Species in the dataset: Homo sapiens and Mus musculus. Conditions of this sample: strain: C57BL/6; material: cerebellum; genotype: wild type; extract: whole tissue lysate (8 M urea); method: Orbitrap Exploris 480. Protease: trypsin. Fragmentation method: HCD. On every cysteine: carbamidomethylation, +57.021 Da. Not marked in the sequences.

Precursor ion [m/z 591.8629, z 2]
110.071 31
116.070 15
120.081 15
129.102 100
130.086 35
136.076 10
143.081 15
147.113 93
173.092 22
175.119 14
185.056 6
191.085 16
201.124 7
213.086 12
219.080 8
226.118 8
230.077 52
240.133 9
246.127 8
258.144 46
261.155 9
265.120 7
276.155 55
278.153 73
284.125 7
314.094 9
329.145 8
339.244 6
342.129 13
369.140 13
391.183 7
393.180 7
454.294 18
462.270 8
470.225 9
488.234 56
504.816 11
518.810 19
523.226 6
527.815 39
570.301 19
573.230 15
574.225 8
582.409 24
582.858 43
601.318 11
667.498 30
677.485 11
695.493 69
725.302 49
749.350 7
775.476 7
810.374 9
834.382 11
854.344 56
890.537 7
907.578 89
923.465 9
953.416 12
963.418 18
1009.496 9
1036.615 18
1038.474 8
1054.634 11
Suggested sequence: RLAIKLPDEK
Conf.: very high
Other possibilities: none in contention
Chemical formula: C53H95N15O15
Precursor error: -1.7 ppm
Cleavages seen: 5 of 9
Protein match: ATP-dependent 6-phosphofructokinase, platelet type (Pfkp, Q9WUA3)
Residues: 395-404
Order not shown by the fragments: R1-K5
Matched peaks: 129.102 = y1-H2O, 130.086 = y1-NH3, 147.113 = y1, 213.086 = PD internal, 258.144 = y2-H2O, 276.155 = y2, 339.244 = b6-H2O++, 342.129 = PDE internal, 391.183 = y3, 454.294 = b8++, 470.225 = y4-H2O, 488.234 = y4, 518.810 = b9++, 582.409 = b5, 582.858 = precursor-H2O++, 601.318 = y5, 667.498 = a6, 677.485 = b6-H2O, 695.493 = b6, 890.537 = b8-NH3, 907.578 = b8, 1036.615 = b9